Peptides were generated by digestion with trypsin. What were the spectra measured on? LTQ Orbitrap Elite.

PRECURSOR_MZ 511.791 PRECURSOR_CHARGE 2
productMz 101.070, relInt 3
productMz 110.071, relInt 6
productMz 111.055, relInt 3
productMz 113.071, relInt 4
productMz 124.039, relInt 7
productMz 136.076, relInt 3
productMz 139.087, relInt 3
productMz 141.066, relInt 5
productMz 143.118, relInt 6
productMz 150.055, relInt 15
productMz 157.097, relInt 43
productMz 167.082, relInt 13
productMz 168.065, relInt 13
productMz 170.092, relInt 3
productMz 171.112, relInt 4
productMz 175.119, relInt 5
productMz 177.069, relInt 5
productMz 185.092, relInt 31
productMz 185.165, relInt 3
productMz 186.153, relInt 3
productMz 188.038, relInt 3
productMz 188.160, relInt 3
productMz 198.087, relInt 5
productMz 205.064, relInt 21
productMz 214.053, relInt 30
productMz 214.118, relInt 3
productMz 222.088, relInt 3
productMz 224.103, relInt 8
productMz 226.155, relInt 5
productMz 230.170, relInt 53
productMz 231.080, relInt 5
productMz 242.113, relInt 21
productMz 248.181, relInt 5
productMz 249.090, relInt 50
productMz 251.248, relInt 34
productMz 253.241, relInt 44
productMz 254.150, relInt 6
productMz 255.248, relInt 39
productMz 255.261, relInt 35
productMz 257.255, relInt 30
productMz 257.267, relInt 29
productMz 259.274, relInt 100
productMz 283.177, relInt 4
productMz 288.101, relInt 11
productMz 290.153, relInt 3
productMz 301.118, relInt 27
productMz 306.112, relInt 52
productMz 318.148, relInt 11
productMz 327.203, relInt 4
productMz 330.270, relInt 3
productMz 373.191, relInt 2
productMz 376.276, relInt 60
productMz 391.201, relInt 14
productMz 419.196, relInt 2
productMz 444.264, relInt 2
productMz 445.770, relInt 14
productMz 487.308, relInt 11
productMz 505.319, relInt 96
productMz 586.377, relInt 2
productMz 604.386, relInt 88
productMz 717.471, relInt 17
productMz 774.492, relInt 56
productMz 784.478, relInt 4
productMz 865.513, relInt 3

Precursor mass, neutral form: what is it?
The calculation (m/z − 1.00728) × 2 returns 1021.567 Da.

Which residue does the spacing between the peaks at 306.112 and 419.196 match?
Here the gap is 113.084, a match for leucine or isoleucine (L/I) with its residue mass of 113.084.

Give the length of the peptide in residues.
7 amino acid residues.

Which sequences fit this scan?
TM(+15.99)GLVEK(+229.16) (confident)

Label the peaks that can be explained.
376.276 -> y1 | 505.319 -> y2 | 604.386 -> y3 | 717.471 -> y4 | 774.492 -> y5 | 249.090 -> b2 | 306.112 -> b3 | 419.196 -> b4 | 487.308 -> y2-H2O | 586.377 -> y3-H2O | 185.092 -> b2-CH4SO | 231.080 -> b2-H2O | 242.113 -> b3-CH4SO | 288.101 -> b3-H2O | 391.201 -> a4 | 318.148 -> internal-M(+15.99)GL | 230.170 -> whole tag